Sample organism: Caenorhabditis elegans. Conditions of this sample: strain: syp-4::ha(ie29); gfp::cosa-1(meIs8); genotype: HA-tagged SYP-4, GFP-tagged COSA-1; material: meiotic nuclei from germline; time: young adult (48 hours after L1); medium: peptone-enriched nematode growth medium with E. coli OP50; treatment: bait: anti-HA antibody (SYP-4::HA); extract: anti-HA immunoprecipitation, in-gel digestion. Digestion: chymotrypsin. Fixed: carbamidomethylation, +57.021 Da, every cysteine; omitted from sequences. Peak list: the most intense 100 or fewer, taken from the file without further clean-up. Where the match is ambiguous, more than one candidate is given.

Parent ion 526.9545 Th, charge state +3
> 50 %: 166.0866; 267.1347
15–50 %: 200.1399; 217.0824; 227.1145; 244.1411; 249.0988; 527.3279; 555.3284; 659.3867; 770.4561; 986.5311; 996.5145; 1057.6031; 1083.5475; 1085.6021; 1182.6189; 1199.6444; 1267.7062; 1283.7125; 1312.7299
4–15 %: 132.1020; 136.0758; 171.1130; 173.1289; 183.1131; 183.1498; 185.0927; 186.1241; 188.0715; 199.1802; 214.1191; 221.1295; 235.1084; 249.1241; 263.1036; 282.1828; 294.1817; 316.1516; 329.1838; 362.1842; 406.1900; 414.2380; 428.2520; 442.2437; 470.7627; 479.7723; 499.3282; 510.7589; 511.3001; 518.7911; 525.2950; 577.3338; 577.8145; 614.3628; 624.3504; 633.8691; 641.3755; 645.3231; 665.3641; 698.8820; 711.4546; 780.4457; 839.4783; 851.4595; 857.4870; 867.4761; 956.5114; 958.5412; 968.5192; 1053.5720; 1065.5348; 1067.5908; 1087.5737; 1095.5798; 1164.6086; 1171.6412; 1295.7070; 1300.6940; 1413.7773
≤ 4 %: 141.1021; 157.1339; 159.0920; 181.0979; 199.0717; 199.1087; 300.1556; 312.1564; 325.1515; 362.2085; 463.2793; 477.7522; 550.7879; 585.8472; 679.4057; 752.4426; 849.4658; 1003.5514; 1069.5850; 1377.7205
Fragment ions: 166.0866 y1, 267.1347 y2, 244.1411 b2, 442.2437 b4, 555.3284 b5, 770.4561 b7, 857.4870 b8, 986.5311 b9, 1085.6021 b10, 1199.6444 b11, 1312.7299 b12, 1413.7773 b13, 249.1241 y2-H2O, 362.2085 y3-H2O, 227.1145 b2-NH3, 624.3504 b6-H2O, 752.4426 b7-H2O, 839.4783 b8-H2O, 968.5192 b9-H2O, 1067.5908 b10-H2O, 1182.6189 b11-NH3, 1295.7070 b12-NH3, 698.8820 b13-NH3²⁺, 958.5412 a9, 1057.6031 a10, 171.1130 int(PT-CO), 181.0979 int(PT-H2O), 186.1241 int(VN-CO), 199.0717 int(SE-H2O), 199.1087 int(PT), 214.1191 int(VN), 217.0824 int(SE), 316.1516 int(SEV), 329.1838 int(NIT), 428.2520 int(VNIT)
Best match: SRPTLSKSEVNITF
Probability: 99%
Chemical formula: C69H115N19O23
Error: +0.2 ppm
Share of listed intensity explained: 55%
Bonds covered: 10 of 13
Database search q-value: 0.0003
From protein: K Homology domain-containing protein (vgln-1, Q17832)
Position in protein: 52-65
Organism: Caenorhabditis elegans
Precursor neutral mass: 1577.842 Da